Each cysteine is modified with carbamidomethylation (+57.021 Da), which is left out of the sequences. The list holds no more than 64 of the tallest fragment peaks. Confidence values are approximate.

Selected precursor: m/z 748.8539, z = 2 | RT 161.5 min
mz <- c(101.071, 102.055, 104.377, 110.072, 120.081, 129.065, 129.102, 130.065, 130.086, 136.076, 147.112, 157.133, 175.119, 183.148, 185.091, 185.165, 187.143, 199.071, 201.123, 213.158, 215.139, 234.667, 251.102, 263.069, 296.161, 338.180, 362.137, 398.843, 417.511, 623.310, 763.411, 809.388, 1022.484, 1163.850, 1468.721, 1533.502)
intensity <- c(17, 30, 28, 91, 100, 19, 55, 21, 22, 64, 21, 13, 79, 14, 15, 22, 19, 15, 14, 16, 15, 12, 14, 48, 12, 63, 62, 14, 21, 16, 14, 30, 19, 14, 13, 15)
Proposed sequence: M(ox)DVLNVDAGIDYR
Match probability: 99%
Formula: C63H101N17O23S
Theoretical neutral mass: 1495.6977 Da
Precursor error: -3.0 ppm
Intensity explained: 37%
Cleavages seen: 7 of 12
Species: Bordetella bronchiseptica
Labelled peaks:
136.076 immonium Y
175.119 y1
199.071 b2-CH4SO
263.069 b2
338.180 y2
362.137 b3
623.310 y5
809.388 y7
1022.484 y9

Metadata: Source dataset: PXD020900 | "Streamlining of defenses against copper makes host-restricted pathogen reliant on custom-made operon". Material from Bordetella bronchiseptica was analysed. Conditions of this sample: material: cells; medium: Stainer-Scholte medium. The peptides come from proteins digested with trypsin. Analysis was carried out on Q Exactive.